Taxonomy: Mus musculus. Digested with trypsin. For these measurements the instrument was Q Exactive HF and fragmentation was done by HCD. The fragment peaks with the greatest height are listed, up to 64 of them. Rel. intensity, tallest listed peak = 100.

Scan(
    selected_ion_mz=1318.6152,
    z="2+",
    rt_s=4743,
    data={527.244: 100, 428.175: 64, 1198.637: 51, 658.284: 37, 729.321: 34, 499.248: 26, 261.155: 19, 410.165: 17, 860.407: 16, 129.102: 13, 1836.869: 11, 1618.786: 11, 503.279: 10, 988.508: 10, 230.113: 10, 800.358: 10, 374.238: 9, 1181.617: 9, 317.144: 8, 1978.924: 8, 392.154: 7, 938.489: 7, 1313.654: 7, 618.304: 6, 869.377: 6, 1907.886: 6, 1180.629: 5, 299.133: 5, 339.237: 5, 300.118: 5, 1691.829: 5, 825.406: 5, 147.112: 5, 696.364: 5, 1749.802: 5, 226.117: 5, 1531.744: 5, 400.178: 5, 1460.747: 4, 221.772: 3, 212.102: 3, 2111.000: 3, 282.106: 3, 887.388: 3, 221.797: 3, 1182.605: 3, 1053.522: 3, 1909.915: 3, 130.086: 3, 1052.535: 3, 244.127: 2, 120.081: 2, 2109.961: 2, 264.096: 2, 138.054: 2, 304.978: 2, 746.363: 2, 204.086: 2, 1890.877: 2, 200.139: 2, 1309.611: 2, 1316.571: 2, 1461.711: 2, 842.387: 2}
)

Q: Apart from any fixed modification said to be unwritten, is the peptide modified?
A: Yes (cyclisation to pyroglutamate on the N-terminus).

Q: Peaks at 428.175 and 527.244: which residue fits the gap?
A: The residue mass of valine (V) is 99.068, which matches the gap of 99.069.

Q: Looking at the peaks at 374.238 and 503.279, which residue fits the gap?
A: The peaks are 129.041 apart, matching glutamate (E) with residue mass 129.043.

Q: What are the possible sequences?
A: [-17.0265]-QSTQVMAASMSAFDPLKNQDEINK, probability 99%

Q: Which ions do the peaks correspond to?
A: imm(F) 120.081 | y1-H2O 129.102 | y1-NH3 130.086 | y1 147.112 | int. TQ-H2O 212.102 | int. TQ 230.113 | y2-NH3 244.127 | y2 261.155 | b3-H2O 282.106 | int. STQ-H2O 299.133 | b3 300.118 | int. STQ 317.144 | int. PLK 339.237 | y3 374.238 | a4 400.178 | b4-H2O 410.165 | b4 428.175 | a5 499.248 | y4 503.279 | b5 527.244 | y5 618.304 | b6 658.284 | int. PLKNQD 696.364 | b7 729.321 | y6 746.363 | b8 800.358 | y7-H2O 842.387 | y7 860.407 | b9-H2O 869.377 | b9 887.388 | y8 988.508 | y10-H2O 1180.629 | y10-NH3 1181.617 | y10 1198.637 | precursor-H2O++ 1309.611 | y11 1313.654 | y12 1460.747 | y14 1618.786 | y16 1836.869 | b18 1890.877 | y17 1907.886 | y18 1978.924 | y19 2109.961

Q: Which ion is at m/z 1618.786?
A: The ion observed at m/z 1618.786 is y14. It represents the last 14 residues (SAFDPLKNQDEINK), charge 1+.

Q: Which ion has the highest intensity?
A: Ion: b5. m/z: 527.244. Corresponds to the first 5 residues (QSTQV), charge 1+.